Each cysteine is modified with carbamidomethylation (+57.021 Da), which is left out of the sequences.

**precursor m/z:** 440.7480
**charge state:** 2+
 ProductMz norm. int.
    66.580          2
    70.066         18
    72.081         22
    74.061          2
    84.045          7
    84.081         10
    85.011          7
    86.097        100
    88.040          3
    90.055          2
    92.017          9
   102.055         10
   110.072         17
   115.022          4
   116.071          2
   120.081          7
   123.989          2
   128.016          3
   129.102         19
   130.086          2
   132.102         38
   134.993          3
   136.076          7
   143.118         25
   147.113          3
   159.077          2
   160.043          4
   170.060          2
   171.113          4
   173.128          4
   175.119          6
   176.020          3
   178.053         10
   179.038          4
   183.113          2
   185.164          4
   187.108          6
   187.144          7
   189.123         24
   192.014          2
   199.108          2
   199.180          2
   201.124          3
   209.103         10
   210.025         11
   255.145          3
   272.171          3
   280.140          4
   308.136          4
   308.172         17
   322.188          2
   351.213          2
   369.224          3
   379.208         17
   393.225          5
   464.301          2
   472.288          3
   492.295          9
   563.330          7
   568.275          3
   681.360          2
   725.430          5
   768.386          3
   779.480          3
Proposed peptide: VAHALAEGL
Probability: 99%
Mass error: +0.0 ppm
Matched intensity: 60%
Protein match: Triosephosphate isomerase (TPI1, P60174)
Organism: Homo sapiens
Residues the ladder does not order: V1-A2
Matched peaks:
- 72.081: immonium V
- 84.045: immonium E-H2O
- 86.097: immonium L/I
- 102.055: immonium E
- 110.072: immonium H
- 132.102: y1
- 143.118: a2
- 171.113: b2
- 189.123: y2
- 209.103: internal AH
- 280.140: internal AHA
- 308.172: b3
- 322.188: internal HAL
- 351.213: a4
- 379.208: b4
- 393.225: internal AHAL
- 464.301: a5
- 492.295: b5
- 563.330: b6

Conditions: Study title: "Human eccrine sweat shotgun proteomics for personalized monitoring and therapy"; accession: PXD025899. Sample source (organism): Homo sapiens. Experimental condition: material: eccrine sweat; clinical group: healthy. Digestion was done with trypsin. The spectra were recorded on Q Exactive Plus. Where isotope peaks gave a fragment's charge, it was converted to its singly charged m/z.